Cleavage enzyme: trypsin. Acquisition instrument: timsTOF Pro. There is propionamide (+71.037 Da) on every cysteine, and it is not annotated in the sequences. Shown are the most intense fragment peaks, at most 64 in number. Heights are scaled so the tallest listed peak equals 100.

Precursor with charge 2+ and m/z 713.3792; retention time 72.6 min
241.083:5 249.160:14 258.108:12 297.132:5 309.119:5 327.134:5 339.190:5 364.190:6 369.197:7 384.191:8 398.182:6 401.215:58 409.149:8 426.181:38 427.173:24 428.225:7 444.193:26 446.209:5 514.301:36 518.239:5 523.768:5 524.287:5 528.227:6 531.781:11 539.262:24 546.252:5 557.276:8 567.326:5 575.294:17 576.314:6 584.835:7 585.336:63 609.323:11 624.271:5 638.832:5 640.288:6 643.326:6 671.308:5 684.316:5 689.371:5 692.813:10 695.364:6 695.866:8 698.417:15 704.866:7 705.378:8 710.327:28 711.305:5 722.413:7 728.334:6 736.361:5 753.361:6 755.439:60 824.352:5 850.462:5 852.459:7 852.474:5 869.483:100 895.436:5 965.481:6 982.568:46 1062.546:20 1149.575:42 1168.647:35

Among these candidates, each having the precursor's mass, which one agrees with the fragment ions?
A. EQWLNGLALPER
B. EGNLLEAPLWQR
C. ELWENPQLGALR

A: EQWLNGLALPER.

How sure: confident, 99%
Explained peaks: 241.083 [b2-NH3], 258.108 [b2], 384.191 [y3-NH3], 401.215 [y3], 426.181 [b3-H2O], 444.193 [b3], 514.301 [y4], 539.262 [b4-H2O], 557.276 [b4], 567.326 [y5-H2O], 576.314 [y10-NH3²⁺], 584.835 [y10²⁺], 585.336 [y5], 671.308 [b5], 698.417 [y6], 704.866 [precursor-NH3²⁺], 710.327 [b6-H2O], 711.305 [b6-NH3], 728.334 [b6], 755.439 [y7], 852.459 [y8-NH3], 869.483 [y8], 895.436 [b8-NH3], 982.568 [y9], 1168.647 [y10]
Probable co-eluting peptide: YISPDQLADLYK, 2+, precursor 713.37. Ions: 609.323 [y5], 722.413 [y6], 850.462 [y7], 1062.546 [y9], 1149.575 [y10]